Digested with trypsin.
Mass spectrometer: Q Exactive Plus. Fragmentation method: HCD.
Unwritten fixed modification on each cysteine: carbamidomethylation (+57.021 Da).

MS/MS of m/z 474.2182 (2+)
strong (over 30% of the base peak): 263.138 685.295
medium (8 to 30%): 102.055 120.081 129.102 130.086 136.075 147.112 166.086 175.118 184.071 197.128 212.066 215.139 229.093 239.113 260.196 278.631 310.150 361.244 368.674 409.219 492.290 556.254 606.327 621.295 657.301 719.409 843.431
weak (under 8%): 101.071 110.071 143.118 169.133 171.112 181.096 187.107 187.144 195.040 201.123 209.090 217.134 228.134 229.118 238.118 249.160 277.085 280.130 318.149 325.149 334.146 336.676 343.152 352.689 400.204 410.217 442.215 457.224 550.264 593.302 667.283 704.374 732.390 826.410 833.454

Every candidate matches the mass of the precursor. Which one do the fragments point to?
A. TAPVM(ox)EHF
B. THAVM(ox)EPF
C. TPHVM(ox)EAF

Best fit: B

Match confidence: 99%
Annotation: 102.055 = E immonium, 110.071 = H immonium, 120.081 = F immonium, 143.118 = AV-28 internal, 166.086 = y1, 171.112 = AV internal, 239.113 = b2, 263.138 = y2, 277.085 = M(ox)E internal, 278.631 = b5^2, 310.150 = b3, 318.149 = AVM(ox) internal, 334.146 = b6-18^2, 343.152 = b6^2, 409.219 = b4, 442.215 = prec-64^2, 556.254 = b5, 621.295 = b6-64, 657.301 = a6, 667.283 = b6-18, 685.295 = b6